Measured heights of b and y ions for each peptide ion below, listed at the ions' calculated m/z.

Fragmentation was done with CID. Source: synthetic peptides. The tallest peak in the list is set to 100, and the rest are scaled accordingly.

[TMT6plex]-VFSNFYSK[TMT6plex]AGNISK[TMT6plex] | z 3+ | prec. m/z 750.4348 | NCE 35
ion at 329.239, 33 b1 | ion at 345.721, 2 y4++ | ion at 376.276, 54 y1 | ion at 463.308, 40 y2 | ion at 476.307, 15 b2 | ion at 563.339, 19 b3 | ion at 576.392, 25 y3 | ion at 588.379, 25 y7++
ion at 631.895, 46 y8++ | ion at 677.382, 35 b4 | ion at 690.435, 19 y4 | ion at 713.427, 31 y9++ | ion at 716.405, 100 b8++ | ion at 780.435, 23 b10++ | ion at 786.961, 15 y10++ | ion at 818.493, 35 y6
ion at 824.450, 21 b5 | ion at 837.456, 77 b11++ | ion at 843.983, 12 y11++ | ion at 887.499, 48 y12++ | ion at 893.998, 40 b12++ | ion at 937.514, 31 b13++ | ion at 961.033, 96 y13++ | ion at 987.514, 12 b6
ion at 1074.546, 10 b7 | ion at 1175.751, 4 y7 | ion at 1262.783, 4 y8 | ion at 1431.804, 2 b8 | ion at 1502.841, 4 b9 | ion at 1572.915, 2 y10

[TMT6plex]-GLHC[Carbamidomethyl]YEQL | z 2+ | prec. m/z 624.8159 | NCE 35
ion at 260.160, 2 y2 | ion at 349.186, 4 b4++ | ion at 400.276, 2 b2 | ion at 430.718, 6 b5++ | ion at 481.724, 3 y7++ | ion at 495.239, 24 b6++ | ion at 537.335, 12 b3 | ion at 552.266, 4 y4
ion at 559.269, 100 b7++ | ion at 697.365, 7 b4 | ion at 712.297, 3 y5 | ion at 849.356, 1 y6 | ion at 860.429, 8 b5 | ion at 989.471, 14 b6

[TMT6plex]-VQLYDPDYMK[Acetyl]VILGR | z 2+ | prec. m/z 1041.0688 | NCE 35
ion at 329.239, 4 b1 | ion at 429.765, 1 y7++ | ion at 457.297, 12 b2 | ion at 458.309, 3 y4 | ion at 557.377, 1 y5 | ion at 570.381, 10 b3 | ion at 727.482, 2 y6 | ion at 733.445, 9 b4
ion at 762.884, 2 b10++ | ion at 848.472, 86 b5 | ion at 858.523, 2 y7 | ion at 1021.586, 27 y8 | ion at 1060.551, 11 b7 | ion at 1223.615, 2 b8 | ion at 1233.666, 100 y10 | ion at 1348.693, 9 y11
ion at 1354.655, 2 b9 | ion at 1511.756, 8 y12 | ion at 1524.761, 1 b10 | ion at 1623.829, 2 b11 | ion at 1624.840, 5 y13 | ion at 1736.913, 3 b12 | ion at 1752.899, 4 y14

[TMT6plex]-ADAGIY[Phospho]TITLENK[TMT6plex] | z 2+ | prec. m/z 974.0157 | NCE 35
ion at 301.207, 7 b1 | ion at 376.276, 14 y1 | ion at 416.234, 100 b2 | ion at 473.792, 5 y6++ | ion at 487.271, 30 b3 | ion at 490.319, 35 y2 | ion at 544.293, 30 b4 | ion at 619.361, 33 y3
ion at 657.377, 30 b5 | ion at 732.445, 31 y4 | ion at 833.493, 57 y5 | ion at 900.407, 16 b6 | ion at 946.577, 18 y6 | ion at 1001.454, 5 b7 | ion at 1047.625, 24 y7 | ion at 1114.538, 20 b8
ion at 1215.586, 3 b9 | ion at 1290.654, 32 y8 | ion at 1328.670, 5 b10 | ion at 1403.739, 13 y9 | ion at 1457.713, 25 b11 | ion at 1460.760, 41 y10 | ion at 1531.797, 79 y11 | ion at 1571.756, 8 b12
ion at 1646.824, 10 y12